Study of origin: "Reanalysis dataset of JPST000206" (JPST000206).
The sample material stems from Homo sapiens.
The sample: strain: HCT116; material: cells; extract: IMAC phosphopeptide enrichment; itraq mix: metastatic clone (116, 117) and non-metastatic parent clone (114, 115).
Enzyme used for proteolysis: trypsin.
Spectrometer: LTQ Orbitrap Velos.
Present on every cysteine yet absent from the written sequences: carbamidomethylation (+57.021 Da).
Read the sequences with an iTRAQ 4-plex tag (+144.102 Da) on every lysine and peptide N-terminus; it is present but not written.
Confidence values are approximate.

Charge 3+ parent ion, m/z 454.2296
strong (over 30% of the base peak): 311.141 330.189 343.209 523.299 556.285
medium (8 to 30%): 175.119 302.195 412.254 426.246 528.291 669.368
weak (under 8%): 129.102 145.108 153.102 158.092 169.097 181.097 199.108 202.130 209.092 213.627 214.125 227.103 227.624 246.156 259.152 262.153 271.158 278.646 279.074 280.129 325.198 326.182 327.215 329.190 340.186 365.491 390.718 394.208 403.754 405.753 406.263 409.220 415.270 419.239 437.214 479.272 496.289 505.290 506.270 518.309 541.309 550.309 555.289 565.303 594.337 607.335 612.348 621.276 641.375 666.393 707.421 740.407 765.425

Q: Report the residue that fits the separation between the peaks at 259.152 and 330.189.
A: Delta = 71.037; match: alanine (A) (residue mass 71.037).

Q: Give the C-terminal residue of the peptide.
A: R = arginine.

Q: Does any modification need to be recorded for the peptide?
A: Yes, it carries phosphorylation on T9.

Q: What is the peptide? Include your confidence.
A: GGAPELAPT(+79.97)PAR
Reliability: very strong, 99%

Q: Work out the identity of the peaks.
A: 145.108 tag ion; 158.092 y1-NH3; 169.097 int(AP); 175.119 y1; 199.108 int(PE-CO); 202.130 b1; 209.092 int(PE-H2O); 213.627 y4-H3PO4^2; 227.103 int(PE); 246.156 y2; 259.152 b2; 262.153 y5-H3PO4^2; 279.074 int(PT(+79.97)); 302.195 a3; 311.141 y5^2; 325.198 y3-H2O; 326.182 y3-NH3; 330.189 b3; 340.186 int(PEL); 343.209 y3; 426.246 y4-H3PO4; 523.299 y5-H3PO4; 528.291 a5; 556.285 b5; 594.337 y6-H3PO4; 621.276 y5; 641.375 a6; 669.368 b6; 707.421 y7-H3PO4; 740.407 b7

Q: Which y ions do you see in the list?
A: y1, y2, y3 and y5.

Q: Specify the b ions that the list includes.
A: b1, b2, b3, b5, b6 and b7.